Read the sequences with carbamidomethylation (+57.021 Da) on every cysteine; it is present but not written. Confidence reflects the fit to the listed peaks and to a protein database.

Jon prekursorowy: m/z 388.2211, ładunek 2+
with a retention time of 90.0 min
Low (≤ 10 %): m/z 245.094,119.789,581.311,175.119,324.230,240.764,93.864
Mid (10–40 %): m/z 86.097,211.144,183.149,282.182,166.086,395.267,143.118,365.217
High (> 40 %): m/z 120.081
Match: LPIATNF
How sure: 0.95
Modifications: none | Monoisotopic mass: 774.4276 Da | Mass error: +0.1 ppm | Share of listed intensity explained: 78% | Bonds covered: 4 of 6 | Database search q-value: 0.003 | From protein: Large ribosomal subunit protein uL16 (rplP, Q1LI44) | Organism: Cupriavidus metallidurans | Precursor neutral mass: 774.428 Da | Cleavage: one end was not made by the enzyme | Residues whose order the peaks leave open: L1-P2, T5-N6
Peaks accounted for: y1 +F 166.086; b2 +LP 211.144; b3 +I 324.230; b4 +A 395.267; a2 183.149; internal-PIA 282.182; immonium L/I 86.097; immonium F 120.081

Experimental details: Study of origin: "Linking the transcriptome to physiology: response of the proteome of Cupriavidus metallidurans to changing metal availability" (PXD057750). The sample comes from Cupriavidus metallidurans CH34. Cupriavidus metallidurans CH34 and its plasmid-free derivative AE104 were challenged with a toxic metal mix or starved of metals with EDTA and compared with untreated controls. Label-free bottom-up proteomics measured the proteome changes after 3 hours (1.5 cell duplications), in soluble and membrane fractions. The sample: medium: Tris-buffered mineral salt medium with sodium gluconate. The protease used was trypsin. Instrument used: Orbitrap Exploris 480. Fragmentation used: HCD.